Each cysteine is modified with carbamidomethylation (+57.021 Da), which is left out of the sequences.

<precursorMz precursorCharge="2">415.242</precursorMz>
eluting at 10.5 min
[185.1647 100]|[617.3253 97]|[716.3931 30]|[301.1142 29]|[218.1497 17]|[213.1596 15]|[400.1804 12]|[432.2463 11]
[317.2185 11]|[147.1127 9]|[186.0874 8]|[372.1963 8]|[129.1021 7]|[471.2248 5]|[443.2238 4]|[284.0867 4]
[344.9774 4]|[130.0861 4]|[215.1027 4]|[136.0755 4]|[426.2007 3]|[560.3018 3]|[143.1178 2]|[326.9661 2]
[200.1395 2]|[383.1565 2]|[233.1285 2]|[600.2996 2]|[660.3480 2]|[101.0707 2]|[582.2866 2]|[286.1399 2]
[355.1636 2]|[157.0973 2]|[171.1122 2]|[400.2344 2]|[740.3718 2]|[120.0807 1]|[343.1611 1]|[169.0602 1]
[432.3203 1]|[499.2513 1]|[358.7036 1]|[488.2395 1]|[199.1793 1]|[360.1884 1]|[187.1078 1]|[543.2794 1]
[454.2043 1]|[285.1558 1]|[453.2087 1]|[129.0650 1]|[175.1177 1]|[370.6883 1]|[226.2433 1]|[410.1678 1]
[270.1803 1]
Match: LVGQDVAK
Confidence: confident
PTMs: none | Elemental formula: C36H64N10O12 | Backbone bonds with an ion: 7 of 7 | Measured neutral mass: 828.469 Da | Residues whose order the peaks leave open: none
Peak assignments: imm(Q) = 101.0707 | y1-H2O = 129.1021 | y1-NH3 = 130.0861 | internal VA-CO = 143.1178 | y1 = 147.1127 | internal VG = 157.0973 | internal VA = 171.1122 | a2 = 185.1647 | internal GQ = 186.0874 | internal DV-CO = 187.1078 | y2-H2O = 200.1395 | b2 = 213.1596 | internal DV = 215.1027 | y2 = 218.1497 | b3 = 270.1803 | internal VGQ = 285.1558 | internal DVA = 286.1399 | internal GQD = 301.1142 | y3 = 317.2185 | internal QDV = 343.1611 | y7^2 = 358.7036 | internal VGQD = 400.1804 | y4 = 432.2463 | y5-NH3 = 543.2794 | y5 = 560.3018 | y6-NH3 = 600.2996 | y6 = 617.3253 | y7 = 716.3931

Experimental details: Cleavage enzyme: trypsin. Data acquired on Orbitrap Exploris 480.